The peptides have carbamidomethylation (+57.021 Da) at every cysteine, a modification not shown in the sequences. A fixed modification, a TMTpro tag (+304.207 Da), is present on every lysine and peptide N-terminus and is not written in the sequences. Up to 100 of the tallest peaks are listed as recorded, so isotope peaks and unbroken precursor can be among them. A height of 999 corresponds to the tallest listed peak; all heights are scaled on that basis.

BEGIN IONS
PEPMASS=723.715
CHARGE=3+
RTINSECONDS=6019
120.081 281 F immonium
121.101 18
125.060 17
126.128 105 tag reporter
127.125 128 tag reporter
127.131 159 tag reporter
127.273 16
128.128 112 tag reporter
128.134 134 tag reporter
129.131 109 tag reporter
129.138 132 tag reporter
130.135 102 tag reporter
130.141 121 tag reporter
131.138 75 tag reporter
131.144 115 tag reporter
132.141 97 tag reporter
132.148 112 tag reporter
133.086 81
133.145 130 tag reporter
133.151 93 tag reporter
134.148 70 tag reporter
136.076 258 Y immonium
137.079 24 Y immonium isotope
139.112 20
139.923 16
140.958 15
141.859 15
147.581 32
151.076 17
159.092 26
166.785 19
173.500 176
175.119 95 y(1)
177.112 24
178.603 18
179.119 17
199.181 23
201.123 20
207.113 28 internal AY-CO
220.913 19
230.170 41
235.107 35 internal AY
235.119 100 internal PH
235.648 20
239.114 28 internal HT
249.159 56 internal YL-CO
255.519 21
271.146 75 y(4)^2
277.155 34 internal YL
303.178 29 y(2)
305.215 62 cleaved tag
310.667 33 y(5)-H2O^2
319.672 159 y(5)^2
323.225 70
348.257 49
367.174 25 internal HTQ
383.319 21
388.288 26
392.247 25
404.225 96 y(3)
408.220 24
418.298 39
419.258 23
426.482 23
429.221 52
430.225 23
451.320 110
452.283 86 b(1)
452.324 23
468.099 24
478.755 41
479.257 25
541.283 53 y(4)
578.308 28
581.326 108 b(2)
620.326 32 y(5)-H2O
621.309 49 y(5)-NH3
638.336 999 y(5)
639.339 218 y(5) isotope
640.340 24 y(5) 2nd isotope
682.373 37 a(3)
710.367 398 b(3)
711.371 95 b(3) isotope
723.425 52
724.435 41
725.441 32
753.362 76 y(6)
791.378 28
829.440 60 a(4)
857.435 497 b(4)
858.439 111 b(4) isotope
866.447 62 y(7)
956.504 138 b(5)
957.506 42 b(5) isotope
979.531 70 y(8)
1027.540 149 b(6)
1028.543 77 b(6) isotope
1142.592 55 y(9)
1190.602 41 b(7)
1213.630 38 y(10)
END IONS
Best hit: FEEFVAYLIDPHTQR
Confidence: 0.99
PTMs: only the fixed ones | Molecular formula: C95[13C]7H150N22[15N]2O28 | Matched intensity: 82% | Cleavages seen: 14 of 14 | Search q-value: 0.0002 | From protein: Carbohydrate sulfotransferase 11 (Chst11, P69478) | Location: 237-251 | Order not shown by the fragments: none

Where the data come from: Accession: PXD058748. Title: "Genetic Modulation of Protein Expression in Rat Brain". Organism(s): Rattus norvegicus. Sample details: material: whole brain. Digest: trypsin. Spectra were acquired by HCD fragmentation; the instrument was Orbitrap Fusion.